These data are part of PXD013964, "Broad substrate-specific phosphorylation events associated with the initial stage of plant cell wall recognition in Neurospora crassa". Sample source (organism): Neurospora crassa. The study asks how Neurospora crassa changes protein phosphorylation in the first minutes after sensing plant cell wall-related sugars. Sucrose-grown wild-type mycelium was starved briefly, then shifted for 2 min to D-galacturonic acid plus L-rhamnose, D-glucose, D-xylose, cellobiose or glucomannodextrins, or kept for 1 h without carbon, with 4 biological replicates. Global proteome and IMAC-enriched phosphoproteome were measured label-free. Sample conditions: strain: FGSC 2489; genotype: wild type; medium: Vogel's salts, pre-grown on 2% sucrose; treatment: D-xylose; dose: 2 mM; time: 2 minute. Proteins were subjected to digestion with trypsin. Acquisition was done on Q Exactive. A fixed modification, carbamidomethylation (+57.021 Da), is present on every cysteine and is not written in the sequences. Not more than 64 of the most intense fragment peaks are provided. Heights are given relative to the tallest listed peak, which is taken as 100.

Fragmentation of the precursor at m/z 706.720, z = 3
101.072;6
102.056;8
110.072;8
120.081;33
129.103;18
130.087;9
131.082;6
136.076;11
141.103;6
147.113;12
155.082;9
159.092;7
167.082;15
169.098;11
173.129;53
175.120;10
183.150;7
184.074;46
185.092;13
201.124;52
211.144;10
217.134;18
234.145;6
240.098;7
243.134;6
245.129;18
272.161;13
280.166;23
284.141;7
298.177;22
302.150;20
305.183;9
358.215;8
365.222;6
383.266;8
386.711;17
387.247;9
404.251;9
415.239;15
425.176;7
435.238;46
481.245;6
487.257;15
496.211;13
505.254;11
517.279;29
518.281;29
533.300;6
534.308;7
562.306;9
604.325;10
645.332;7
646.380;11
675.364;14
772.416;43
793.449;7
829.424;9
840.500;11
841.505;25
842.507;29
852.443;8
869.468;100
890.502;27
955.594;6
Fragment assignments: 175.120 y(1) +R | 505.254 y(5) | 604.325 y(6) +V | 675.364 y(7) +A | 772.416 y(8) +P | 386.711 y(8)²⁺ | 869.468 y(9) +P | 435.238 y(9)²⁺ | 201.124 b(2) +SL | 272.161 b(3) +A | 852.443 y(9)-NH3 | 533.300 y(11)-H2O²⁺ | 173.129 a(2) | 302.150 internal PGF | 365.222 internal PPAV | 562.306 internal PGFIF | 120.081 imm. F
What it could be:
- SLAPGFIFTTTLPPAVMAGAR [0.90]
PTMs: none | Formula: C98H156N24O26S | Calculated mass: 2117.1343 Da | Bonds covered: 8 of 20 | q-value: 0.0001 | Protein match: 5-aminolevulinate synthase, mitochondrial (alv-1, Q7RVY5) | Protein positions: 412-432 | Taxon: Neurospora crassa | Measured neutral mass: 2117.138 Da